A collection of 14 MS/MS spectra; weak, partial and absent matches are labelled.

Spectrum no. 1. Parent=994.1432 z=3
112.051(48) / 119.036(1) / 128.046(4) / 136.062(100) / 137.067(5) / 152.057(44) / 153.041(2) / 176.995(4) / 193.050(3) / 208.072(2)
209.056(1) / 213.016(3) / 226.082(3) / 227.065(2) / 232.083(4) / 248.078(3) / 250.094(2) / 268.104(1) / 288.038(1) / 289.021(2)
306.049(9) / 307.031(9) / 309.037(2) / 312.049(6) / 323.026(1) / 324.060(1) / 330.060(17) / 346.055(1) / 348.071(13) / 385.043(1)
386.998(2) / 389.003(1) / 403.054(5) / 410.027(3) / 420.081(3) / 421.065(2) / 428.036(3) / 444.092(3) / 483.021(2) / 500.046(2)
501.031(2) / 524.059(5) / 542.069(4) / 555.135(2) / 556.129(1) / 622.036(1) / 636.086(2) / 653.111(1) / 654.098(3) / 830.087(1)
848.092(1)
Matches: no confident match

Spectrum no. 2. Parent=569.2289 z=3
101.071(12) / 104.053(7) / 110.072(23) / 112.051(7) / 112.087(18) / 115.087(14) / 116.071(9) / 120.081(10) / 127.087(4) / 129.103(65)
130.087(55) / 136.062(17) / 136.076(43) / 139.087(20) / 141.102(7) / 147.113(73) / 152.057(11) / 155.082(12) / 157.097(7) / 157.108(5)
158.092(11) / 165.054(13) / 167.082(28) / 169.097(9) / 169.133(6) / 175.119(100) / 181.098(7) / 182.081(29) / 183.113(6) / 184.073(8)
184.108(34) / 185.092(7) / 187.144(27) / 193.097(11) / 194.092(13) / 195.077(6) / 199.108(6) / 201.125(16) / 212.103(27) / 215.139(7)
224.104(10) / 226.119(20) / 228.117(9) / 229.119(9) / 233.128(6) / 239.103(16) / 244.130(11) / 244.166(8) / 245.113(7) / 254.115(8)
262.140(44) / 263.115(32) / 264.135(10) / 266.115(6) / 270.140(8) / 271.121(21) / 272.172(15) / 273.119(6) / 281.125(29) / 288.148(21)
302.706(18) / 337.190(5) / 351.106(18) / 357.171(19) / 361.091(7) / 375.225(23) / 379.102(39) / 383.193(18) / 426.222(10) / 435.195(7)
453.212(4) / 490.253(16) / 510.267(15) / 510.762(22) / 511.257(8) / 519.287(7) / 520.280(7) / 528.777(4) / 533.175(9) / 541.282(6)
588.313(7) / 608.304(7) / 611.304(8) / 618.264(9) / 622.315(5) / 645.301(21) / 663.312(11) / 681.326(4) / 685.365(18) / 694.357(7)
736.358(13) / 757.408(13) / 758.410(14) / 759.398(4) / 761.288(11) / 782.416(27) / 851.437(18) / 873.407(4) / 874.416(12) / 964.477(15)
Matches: unknown

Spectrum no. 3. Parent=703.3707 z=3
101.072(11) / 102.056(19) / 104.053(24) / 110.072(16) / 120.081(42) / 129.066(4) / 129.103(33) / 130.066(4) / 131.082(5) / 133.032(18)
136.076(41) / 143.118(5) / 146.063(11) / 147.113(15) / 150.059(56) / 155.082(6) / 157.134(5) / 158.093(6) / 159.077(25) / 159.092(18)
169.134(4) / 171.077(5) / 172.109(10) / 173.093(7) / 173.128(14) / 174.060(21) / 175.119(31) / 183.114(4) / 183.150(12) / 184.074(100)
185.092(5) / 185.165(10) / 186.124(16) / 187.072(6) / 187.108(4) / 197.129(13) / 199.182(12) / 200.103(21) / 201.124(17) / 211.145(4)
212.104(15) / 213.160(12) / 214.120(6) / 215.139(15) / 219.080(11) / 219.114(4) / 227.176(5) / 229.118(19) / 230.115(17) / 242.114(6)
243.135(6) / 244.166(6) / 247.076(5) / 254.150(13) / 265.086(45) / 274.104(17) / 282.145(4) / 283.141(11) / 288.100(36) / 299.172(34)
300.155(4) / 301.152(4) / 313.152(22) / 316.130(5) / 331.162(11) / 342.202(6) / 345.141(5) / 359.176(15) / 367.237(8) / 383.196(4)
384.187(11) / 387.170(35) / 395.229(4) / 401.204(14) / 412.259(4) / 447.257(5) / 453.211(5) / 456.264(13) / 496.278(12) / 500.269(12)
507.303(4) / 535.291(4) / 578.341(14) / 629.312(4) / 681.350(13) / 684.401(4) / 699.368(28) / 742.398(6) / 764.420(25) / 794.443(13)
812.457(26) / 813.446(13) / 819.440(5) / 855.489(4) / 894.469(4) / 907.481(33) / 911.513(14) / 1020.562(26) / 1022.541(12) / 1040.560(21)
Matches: no confident match

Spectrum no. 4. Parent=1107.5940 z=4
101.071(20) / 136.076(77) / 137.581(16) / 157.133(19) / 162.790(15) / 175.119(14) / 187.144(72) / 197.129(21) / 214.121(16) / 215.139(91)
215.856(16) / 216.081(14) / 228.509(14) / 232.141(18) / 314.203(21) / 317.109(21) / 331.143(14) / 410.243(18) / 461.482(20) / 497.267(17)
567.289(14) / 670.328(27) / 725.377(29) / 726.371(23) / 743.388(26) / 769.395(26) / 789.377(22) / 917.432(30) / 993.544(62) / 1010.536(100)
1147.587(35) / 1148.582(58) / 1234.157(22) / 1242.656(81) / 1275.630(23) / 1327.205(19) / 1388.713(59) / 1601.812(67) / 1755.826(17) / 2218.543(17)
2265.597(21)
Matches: no reliable match

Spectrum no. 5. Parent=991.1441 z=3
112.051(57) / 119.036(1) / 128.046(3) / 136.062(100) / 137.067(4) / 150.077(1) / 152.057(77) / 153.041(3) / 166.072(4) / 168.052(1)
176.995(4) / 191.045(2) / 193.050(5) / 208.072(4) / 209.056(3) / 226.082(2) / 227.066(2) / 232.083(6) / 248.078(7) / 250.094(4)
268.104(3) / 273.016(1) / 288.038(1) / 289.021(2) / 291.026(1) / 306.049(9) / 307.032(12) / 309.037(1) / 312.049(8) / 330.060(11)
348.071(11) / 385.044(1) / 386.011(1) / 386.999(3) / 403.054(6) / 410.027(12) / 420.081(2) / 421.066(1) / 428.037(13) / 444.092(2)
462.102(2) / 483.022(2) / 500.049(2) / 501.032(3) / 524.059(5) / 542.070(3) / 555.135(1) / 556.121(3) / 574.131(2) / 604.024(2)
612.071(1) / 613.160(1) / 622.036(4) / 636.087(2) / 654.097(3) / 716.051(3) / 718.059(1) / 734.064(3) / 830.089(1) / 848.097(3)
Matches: unidentified

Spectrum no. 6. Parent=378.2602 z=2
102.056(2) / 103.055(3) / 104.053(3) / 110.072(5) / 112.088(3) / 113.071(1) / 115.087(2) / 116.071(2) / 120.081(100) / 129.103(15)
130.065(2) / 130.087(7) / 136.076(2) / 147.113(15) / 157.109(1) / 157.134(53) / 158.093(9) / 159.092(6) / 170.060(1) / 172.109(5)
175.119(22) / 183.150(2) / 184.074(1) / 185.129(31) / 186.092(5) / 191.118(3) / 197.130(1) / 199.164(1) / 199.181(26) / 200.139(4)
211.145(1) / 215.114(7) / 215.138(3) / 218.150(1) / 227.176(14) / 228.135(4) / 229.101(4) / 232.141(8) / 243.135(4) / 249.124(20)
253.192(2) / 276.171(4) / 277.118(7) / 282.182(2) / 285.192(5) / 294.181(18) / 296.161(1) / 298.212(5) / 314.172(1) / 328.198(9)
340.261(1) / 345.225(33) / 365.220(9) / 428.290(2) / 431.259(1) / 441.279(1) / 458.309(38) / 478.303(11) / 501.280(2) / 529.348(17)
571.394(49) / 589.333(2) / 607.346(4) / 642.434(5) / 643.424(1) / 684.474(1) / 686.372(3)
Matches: {"ALLILGR": "probable"}
Modified residues: none; Intensity explained: 49%; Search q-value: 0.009; Protein match: Chromosome disjunction protein 3 (NCU03065, Q7SCS6); Taxon: Neurospora crassa
Annotated peaks: 175.119 (y_1) | 232.141 (y_2) | 345.225 (y_3) | 458.309 (y_4) | 571.394 (y_5) | 684.474 (y_6) | 185.129 (b_2) | 298.212 (b_3) | 157.109 (y_1-H2O) | 158.093 (y_1-NH3) | 215.114 (y_2-NH3) | 328.198 (y_3-NH3) | 441.279 (y_4-NH3) | 157.134 (a_2) | 199.181 (internal LL-CO) | 227.176 (internal LL) | 340.261 (internal LLI) | 112.088 (immonium R-NH3)

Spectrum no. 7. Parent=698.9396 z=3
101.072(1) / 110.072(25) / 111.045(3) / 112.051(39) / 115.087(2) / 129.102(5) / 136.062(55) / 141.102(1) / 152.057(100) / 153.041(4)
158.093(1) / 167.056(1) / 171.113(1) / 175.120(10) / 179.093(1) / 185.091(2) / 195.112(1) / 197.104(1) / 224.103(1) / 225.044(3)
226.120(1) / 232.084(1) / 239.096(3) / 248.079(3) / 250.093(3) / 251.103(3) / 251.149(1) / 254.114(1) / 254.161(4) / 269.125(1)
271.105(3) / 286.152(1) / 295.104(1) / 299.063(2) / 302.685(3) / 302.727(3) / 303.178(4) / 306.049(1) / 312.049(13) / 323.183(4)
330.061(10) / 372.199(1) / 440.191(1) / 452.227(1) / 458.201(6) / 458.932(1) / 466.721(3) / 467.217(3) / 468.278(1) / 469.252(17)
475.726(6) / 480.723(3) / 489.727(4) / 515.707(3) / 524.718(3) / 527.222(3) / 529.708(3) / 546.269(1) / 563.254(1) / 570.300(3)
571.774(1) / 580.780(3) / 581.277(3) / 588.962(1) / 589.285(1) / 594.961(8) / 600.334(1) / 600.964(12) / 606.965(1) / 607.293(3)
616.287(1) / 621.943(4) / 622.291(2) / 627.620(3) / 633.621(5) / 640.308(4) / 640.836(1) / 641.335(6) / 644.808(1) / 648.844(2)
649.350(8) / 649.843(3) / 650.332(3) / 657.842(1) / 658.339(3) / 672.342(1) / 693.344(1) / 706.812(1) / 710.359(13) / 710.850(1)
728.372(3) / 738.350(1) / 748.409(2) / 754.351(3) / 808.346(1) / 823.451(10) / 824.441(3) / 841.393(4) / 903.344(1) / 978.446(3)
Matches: none found

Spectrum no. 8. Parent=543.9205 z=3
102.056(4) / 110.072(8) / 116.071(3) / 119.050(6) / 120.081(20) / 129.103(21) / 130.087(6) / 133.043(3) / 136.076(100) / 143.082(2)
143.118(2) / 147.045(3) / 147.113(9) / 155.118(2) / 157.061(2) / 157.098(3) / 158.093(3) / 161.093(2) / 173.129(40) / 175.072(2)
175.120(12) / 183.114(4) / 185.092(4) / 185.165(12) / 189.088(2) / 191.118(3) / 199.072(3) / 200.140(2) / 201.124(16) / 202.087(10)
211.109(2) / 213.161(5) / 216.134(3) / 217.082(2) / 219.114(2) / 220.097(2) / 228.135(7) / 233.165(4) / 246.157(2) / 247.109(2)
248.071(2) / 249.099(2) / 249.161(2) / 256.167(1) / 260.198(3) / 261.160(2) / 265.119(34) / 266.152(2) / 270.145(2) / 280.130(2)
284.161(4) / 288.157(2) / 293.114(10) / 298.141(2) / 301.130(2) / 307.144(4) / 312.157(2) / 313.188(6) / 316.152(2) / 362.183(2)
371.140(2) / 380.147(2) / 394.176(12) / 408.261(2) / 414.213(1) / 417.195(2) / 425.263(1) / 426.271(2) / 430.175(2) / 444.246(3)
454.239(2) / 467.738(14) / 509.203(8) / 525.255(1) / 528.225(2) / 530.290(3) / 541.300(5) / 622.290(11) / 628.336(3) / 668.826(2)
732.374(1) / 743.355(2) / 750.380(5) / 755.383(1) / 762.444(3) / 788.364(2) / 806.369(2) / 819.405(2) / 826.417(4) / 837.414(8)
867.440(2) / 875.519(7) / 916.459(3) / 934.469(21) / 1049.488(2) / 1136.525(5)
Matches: {"YESLSDPSKLDSC(+57.02)K at M+1": "probable"}
Modified residues: carbamidomethylation on C13; Intensity explained: 68%
Annotated peaks: 147.113 (y_1) | 307.144 (y_2) | 394.176 (y_3) | 509.203 (y_4) | 622.290 (y_5) | 750.380 (y_6) | 837.414 (y_7) | 934.469 (y_8) | 467.738 (y_8++) | 1049.488 (y_9) | 525.255 (y_9++) | 1136.525 (y_10) | 668.826 (y_12++) | 293.114 (b_2) | 380.147 (b_3) | 129.103 (y_1-H2O) | 130.087 (y_1-NH3) | 732.374 (y_6-H2O) | 819.405 (y_7-H2O) | 916.459 (y_8-H2O) | 265.119 (a_2) | 157.098 (internal PS-CO) | 173.129 (internal SL-CO) | 183.114 (internal SL-H2O) | 185.092 (internal PS) | 189.088 (internal ES-CO) | 199.072 (internal ES-H2O) | 201.124 (internal SL) | 216.134 (internal SK) | 217.082 (internal ES) | 248.071 (internal SC(+57.02)) | 270.145 (internal SLS-H2O) | 288.157 (internal SLS) | 298.141 (internal LSD-H2O) | 313.188 (internal PSK) | 316.152 (internal LSD) | 426.271 (internal PSKL) | 444.246 (internal SKLD) | 541.300 (internal PSKLD) | 102.056 (immonium E) | 133.043 (immonium C(cam)) | 136.076 (immonium Y)

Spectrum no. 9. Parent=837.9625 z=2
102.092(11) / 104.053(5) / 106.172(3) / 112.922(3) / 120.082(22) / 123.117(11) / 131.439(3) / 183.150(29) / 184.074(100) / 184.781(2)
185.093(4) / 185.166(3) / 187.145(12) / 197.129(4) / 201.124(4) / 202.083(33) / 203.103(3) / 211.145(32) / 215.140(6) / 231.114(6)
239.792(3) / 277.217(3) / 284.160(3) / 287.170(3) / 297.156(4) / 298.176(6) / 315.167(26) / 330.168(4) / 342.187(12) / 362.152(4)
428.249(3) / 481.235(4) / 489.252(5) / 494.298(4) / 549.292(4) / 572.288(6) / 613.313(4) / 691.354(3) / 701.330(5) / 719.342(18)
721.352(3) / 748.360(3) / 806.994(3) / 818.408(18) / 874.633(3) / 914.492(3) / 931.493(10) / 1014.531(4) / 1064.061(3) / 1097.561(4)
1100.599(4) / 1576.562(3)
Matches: none found

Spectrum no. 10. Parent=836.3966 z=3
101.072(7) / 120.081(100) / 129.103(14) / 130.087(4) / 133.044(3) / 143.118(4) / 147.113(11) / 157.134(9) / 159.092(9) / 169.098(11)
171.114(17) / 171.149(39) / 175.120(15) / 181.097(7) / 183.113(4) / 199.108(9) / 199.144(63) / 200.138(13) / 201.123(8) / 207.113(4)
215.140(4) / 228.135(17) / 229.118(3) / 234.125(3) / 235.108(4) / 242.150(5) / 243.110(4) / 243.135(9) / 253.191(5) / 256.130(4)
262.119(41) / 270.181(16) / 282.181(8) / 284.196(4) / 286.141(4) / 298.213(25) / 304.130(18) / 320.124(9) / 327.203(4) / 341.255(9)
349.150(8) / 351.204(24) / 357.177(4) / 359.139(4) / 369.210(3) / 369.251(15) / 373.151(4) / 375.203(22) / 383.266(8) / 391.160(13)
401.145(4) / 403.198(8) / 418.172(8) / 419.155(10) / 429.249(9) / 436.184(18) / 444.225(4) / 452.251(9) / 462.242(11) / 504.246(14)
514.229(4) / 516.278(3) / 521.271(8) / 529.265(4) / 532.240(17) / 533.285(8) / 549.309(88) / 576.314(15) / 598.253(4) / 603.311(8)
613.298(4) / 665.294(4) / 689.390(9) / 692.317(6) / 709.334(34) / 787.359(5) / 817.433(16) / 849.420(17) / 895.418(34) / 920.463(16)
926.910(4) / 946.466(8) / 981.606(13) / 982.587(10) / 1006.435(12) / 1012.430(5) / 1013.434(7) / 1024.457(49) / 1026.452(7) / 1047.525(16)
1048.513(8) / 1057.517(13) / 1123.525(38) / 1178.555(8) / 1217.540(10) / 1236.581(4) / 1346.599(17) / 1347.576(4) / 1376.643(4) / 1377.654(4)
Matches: no confident match

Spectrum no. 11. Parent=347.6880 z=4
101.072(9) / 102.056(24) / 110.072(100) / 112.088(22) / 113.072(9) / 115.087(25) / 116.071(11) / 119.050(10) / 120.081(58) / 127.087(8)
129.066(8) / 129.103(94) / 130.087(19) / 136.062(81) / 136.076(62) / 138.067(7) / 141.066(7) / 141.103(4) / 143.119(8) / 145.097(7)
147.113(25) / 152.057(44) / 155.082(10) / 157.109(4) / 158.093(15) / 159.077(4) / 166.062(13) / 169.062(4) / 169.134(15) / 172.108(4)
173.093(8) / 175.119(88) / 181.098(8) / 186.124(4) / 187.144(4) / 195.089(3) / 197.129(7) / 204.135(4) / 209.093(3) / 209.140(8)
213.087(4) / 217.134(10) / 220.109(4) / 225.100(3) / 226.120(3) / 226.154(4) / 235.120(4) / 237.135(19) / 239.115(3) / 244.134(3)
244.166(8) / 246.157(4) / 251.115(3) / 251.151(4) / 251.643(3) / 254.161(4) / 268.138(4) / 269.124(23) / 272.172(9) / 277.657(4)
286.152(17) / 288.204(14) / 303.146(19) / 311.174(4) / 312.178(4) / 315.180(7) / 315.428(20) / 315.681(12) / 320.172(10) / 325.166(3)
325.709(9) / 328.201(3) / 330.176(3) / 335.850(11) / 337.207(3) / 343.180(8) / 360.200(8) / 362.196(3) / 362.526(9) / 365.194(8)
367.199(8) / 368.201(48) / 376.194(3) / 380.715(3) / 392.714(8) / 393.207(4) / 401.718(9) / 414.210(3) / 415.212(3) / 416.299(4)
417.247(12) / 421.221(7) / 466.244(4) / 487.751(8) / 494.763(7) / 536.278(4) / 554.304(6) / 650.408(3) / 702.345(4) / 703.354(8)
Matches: not identified

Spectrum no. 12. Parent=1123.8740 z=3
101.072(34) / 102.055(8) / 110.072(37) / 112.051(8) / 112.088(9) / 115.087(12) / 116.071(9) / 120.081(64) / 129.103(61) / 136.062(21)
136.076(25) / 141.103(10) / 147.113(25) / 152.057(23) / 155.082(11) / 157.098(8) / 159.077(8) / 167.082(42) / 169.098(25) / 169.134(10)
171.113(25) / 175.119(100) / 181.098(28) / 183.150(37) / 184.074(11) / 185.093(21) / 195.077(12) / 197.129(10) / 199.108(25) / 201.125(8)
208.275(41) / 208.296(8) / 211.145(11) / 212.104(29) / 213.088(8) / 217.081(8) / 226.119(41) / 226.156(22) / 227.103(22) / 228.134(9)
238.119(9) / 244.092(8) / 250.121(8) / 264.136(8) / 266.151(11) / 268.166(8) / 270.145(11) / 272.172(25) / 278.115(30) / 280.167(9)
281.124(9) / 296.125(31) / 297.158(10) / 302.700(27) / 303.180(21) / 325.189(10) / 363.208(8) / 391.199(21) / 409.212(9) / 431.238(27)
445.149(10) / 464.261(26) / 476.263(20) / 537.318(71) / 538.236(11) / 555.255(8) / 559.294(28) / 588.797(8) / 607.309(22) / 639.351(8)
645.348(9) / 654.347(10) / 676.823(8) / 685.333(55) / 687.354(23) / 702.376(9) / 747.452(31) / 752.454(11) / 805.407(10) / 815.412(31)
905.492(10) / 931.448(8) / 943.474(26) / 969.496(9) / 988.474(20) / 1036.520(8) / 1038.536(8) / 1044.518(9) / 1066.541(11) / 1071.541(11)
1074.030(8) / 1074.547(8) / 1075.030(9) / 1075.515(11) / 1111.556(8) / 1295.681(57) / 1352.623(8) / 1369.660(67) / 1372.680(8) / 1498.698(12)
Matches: no confident match

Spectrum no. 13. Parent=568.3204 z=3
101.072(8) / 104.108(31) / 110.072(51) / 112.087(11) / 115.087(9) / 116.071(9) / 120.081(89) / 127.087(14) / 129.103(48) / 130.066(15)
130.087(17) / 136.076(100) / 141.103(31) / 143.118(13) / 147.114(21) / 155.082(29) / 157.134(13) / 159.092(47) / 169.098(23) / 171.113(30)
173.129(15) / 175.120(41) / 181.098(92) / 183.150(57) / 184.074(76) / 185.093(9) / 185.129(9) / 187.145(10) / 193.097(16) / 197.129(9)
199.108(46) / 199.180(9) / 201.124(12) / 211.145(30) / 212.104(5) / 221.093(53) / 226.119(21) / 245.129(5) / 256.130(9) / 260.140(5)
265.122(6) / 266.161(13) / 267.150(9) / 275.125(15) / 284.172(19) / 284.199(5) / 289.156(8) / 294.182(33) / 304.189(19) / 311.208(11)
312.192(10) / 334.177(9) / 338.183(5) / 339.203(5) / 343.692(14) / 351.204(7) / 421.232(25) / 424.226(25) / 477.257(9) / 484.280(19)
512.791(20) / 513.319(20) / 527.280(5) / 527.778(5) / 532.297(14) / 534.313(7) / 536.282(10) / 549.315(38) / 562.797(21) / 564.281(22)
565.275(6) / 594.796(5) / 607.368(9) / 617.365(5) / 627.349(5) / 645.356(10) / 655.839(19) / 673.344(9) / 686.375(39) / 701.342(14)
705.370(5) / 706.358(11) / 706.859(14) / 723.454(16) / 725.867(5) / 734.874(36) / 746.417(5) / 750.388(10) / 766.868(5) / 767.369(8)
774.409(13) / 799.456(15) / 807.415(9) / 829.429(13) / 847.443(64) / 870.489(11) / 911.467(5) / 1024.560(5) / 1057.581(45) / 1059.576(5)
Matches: {"YGLPTLPLPSELHHK at M+1": "probable"}
Modified residues: none; Intensity explained: 32%
Annotated peaks: 147.114 (y_1) | 284.172 (y_2) | 421.232 (y_3) | 534.313 (y_4) | 750.388 (y_6) | 847.443 (y_7) | 424.226 (y_7++) | 1057.581 (y_9) | 221.093 (b_2) | 334.177 (b_3) | 645.356 (b_6) | 129.103 (y_1-H2O) | 130.087 (y_1-NH3) | 266.161 (y_2-H2O) | 829.429 (y_7-H2O) | 627.349 (b_6-H2O) | 193.097 (a_2) | 617.365 (a_6) | 294.182 (internal LPT-H2O) | 312.192 (internal LPT) | 564.281 (internal PSELH) | 701.342 (internal PSELHH) | 110.072 (immonium H) | 136.076 (immonium Y)

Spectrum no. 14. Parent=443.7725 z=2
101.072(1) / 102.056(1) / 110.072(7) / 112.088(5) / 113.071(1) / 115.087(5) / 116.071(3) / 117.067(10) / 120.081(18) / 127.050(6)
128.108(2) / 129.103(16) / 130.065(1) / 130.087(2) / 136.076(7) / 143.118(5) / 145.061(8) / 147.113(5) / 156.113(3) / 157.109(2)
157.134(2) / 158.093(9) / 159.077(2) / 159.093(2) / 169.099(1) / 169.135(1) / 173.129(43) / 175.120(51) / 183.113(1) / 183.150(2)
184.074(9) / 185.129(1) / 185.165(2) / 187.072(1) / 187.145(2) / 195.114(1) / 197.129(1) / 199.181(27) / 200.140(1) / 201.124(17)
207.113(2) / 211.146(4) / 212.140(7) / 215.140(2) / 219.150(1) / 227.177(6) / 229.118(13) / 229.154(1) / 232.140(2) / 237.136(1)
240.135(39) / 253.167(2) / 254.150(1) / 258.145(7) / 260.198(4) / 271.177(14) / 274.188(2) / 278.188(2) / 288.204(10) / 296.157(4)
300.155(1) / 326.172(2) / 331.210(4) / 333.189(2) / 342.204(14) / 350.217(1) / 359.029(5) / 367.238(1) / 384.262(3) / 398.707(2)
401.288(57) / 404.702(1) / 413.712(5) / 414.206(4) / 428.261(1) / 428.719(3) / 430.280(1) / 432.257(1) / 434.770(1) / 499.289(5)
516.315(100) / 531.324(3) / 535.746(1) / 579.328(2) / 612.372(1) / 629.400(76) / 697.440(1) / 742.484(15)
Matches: {"GSLIDLLR": "probable"}
Modified residues: none; Intensity explained: 75%; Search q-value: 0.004; Protein match: Nucleolar GTP-binding protein 2 (nog-2, Q7SHR8); Taxon: Neurospora crassa
Annotated peaks: 175.120 (y_1) | 288.204 (y_2) | 401.288 (y_3) | 516.315 (y_4) | 629.400 (y_5) | 742.484 (y_6) | 145.061 (b_2) | 258.145 (b_3) | 157.109 (y_1-H2O) | 158.093 (y_1-NH3) | 271.177 (y_2-NH3) | 384.262 (y_3-NH3) | 499.289 (y_4-NH3) | 612.372 (y_5-NH3) | 127.050 (b_2-H2O) | 240.135 (b_3-H2O) | 117.067 (a_2) | 434.770 (prec-H2O++) | 173.129 (internal SL-CO) | 183.113 (internal SL-H2O) | 199.181 (internal LI-CO) | 201.124 (internal SL) | 227.177 (internal LI) | 229.118 (internal ID) | 342.204 (internal LID) | 112.088 (immonium R-NH3)

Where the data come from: This one is from Neurospora crassa. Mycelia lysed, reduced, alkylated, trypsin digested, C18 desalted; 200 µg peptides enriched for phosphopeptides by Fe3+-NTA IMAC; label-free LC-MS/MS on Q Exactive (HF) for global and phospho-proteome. The proteins underwent trypsin digestion.